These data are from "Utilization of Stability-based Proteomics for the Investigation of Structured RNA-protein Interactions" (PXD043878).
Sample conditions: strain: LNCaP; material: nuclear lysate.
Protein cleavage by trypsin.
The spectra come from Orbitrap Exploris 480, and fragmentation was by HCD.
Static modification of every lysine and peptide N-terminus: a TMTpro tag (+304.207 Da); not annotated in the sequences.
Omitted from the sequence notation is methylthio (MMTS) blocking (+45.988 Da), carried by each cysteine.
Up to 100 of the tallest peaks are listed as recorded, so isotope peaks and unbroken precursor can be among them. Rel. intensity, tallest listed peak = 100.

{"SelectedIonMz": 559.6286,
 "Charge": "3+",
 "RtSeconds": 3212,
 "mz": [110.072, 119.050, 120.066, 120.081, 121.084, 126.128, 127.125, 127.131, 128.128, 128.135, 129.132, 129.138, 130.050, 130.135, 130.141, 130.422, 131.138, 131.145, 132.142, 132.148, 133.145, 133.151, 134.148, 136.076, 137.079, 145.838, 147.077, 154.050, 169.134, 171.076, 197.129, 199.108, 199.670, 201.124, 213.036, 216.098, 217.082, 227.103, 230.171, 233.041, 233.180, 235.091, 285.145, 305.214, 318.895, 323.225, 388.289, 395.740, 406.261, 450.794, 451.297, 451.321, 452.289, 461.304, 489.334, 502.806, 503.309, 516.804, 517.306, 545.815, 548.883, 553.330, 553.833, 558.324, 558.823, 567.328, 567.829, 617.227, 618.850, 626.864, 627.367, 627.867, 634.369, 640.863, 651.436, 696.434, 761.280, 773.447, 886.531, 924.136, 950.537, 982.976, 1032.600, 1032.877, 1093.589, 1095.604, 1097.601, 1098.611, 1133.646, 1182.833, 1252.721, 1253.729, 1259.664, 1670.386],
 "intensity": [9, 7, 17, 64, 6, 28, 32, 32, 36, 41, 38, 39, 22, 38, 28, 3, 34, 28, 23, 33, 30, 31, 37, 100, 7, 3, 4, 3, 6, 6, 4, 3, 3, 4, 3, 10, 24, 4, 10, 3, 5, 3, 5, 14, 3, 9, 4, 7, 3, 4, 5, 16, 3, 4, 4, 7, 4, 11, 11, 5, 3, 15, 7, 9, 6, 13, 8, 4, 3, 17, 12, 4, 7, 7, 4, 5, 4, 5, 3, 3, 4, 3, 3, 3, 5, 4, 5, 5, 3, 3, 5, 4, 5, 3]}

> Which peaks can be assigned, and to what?
120.066 y1 +T
406.261 b1 +T
395.740 b4(2+) +LRD
1032.600 b6 +IE
516.804 b6(2+)
1133.646 b7 +T
567.328 b7(2+)
640.863 b8(2+) +F
216.098 y2-18
217.082 y2-17
773.447 b4-17
886.531 b5-17
120.081 F immonium
136.076 Y immonium
305.214 intact tag
126.128 reporter
127.125 reporter
127.131 reporter
128.128 reporter
128.135 reporter
129.132 reporter
129.138 reporter
130.135 reporter
130.141 reporter
131.138 reporter
131.145 reporter
132.142 reporter
132.148 reporter
133.145 reporter
133.151 reporter
134.148 reporter
121.084 F immonium iso1
137.079 Y immonium iso1
517.306 b6(2+) iso1
567.829 b7(2+) iso1

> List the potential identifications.
TLRDIETFYNT
Conf.: very high, 99%